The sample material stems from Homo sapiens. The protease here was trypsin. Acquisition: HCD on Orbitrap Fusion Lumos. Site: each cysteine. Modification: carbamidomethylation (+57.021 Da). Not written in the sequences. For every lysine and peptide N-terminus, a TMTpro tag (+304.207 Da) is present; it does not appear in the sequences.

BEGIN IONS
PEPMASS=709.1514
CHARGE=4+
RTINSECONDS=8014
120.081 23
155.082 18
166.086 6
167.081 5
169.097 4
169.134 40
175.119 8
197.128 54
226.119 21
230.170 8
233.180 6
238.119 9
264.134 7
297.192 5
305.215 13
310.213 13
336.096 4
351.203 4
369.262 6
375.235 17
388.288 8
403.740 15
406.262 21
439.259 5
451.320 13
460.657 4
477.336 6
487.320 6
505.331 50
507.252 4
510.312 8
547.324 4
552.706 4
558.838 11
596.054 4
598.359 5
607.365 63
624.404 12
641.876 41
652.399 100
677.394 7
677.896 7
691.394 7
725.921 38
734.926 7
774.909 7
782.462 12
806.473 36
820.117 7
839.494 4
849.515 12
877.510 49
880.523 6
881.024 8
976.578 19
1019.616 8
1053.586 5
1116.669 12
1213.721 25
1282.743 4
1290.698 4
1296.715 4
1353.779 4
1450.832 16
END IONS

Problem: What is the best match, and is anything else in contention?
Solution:
#1 TVFPGAVPVLPAS[+79.9663]PPPKDSLR | secure

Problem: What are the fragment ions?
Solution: imm(F) 120.081 | int PG 155.082 | int PA 169.097 | int VP-CO 169.134 | y1 175.119 | int VP 197.128 | int PGA 226.119 | tag ion 305.215 | int PVL 310.213 | int PAS[+79.9663] 336.096 | y3 375.235 | b1 406.262 | a2 477.336 | b2-H2O 487.320 | b2 505.331 | y6 2+ 510.312 | y7 2+ 558.838 | y8-H2O 2+ 598.359 | y8 2+ 607.365 | a3 624.404 | y9-H3PO4 2+ 641.876 | b3 652.399 | y10-H3PO4 2+ 677.394 | y10-H3PO4 2+ M+1 677.896 | y11-H3PO4 2+ 725.921 | y11 2+ 774.909 | y12-H3PO4 2+ 782.462 | b5 806.473 | int PPPKD 839.494 | a6 849.515 | b6 877.510 | y14-H3PO4 2+ 880.523 | y14-H3PO4 2+ M+1 881.024 | b7 976.578 | y6 1019.616 | y7 1116.669 | y8 1213.721 | y9-H3PO4 1282.743 | y10-H3PO4 1353.779 | y11-H3PO4 1450.832

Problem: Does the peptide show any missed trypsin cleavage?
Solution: Total missed: 1 (after K17).

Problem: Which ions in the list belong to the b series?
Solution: b1, b2, b3, b5, b6 and b7.

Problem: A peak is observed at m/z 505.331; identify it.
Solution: At m/z 505.331: b2, corresponding to the first 2 residues (TV), charge 1+.

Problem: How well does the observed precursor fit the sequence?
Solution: The m/z calculates to 709.1523, so the error is -1.2 ppm.